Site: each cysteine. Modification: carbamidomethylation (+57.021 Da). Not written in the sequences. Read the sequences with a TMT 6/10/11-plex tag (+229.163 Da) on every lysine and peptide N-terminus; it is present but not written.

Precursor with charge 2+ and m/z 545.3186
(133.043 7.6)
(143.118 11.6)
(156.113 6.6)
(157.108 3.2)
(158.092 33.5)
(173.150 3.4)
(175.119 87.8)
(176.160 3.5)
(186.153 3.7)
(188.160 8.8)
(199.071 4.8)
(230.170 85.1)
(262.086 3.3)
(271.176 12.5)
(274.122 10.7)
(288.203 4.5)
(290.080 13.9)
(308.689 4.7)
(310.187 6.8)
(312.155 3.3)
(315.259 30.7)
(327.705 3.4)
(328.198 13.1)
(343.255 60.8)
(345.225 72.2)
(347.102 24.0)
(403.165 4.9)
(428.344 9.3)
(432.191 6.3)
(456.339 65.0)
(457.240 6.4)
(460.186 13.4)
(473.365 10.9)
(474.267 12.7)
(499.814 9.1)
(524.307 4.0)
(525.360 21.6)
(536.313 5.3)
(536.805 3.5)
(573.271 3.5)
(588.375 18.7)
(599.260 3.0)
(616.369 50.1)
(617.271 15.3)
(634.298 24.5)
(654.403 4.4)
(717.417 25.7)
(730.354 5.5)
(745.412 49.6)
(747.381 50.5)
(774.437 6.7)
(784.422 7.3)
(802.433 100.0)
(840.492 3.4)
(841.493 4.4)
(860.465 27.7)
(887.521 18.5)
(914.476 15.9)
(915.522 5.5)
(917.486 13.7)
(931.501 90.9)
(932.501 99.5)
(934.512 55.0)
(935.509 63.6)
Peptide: LLCEGLR
Confidence: 99%
Mods: only the fixed ones
Chemical formula: C44[13C]4H85N12[15N]O13S
Calculated monoisotopic mass: 1088.6215 Da
Error: +1.0 ppm
Intensity explained: 66%
Bonds covered: 6 of 6
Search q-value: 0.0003
Residues the ladder does not order: none
Annotation:
175.12  y1
288.20  y2
345.23  y3
474.27  y4
634.30  y5
747.38  y6
343.26  b1
456.34  b2
616.37  b3
745.41  b4
802.43  b5
915.52  b6
157.11  y1-H2O
158.09  y1-NH3
271.18  y2-NH3
328.20  y3-NH3
457.24  y4-NH3
617.27  y5-NH3
730.35  y6-NH3
784.42  b5-H2O
315.26  a1
428.34  a2
588.38  a3
717.42  a4
774.44  a5
887.52  a6
536.31  precursor-H2O^2
536.81  precursor-NH3^2
262.09  internal CE-CO
274.12  internal LC
290.08  internal CE
347.10  internal CEG
403.17  internal LCE
460.19  internal LCEG
133.04  immonium C(cam)
230.17  tag ion

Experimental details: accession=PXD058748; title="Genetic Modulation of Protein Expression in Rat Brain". Species of origin: Rattus norvegicus. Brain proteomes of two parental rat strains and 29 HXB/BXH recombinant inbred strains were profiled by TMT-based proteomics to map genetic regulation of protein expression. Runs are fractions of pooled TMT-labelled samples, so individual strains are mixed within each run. Recorded for this sample: material: whole brain. Digestion enzyme: trypsin. The mass spectrometer used was Orbitrap Fusion, with HCD as the fragmentation method.